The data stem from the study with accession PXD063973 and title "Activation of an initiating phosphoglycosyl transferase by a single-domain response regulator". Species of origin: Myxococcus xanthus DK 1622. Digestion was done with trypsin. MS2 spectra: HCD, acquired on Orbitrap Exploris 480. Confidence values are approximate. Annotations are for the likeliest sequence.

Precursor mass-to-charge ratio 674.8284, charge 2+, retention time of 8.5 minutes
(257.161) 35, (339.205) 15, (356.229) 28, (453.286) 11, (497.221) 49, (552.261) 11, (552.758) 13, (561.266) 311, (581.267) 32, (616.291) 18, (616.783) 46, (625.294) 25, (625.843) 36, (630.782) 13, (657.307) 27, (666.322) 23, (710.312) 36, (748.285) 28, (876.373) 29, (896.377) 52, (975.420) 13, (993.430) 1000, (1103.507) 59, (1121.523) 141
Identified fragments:
ion	m/z
y5	581.267
y6 +E	710.312
y8 +GE	896.377
y9 +P	993.430
y9²⁺	497.221
y10 +K	1121.523
y10²⁺	561.266
y11²⁺ +Q	625.294
b3 +VQK	356.229
b4 +P	453.286
b10	1103.507
b10²⁺	552.261
y9-H2O	975.420
y10-NH3²⁺	552.758
y11-H2O²⁺	616.291
y11-NH3²⁺	616.783
b3-NH3	339.205
parent-NH3²⁺	666.322
int. QK	257.161
Candidates: {"VQKPGEEGYDAR": "99%"}
Mods: none; Molecular formula: C57H89N17O21; Monoisotopic mass: 1347.6419 Da; Precursor error: +0.3 ppm; Cleavages seen: 7 of 11; Organism: Myxococcus xanthus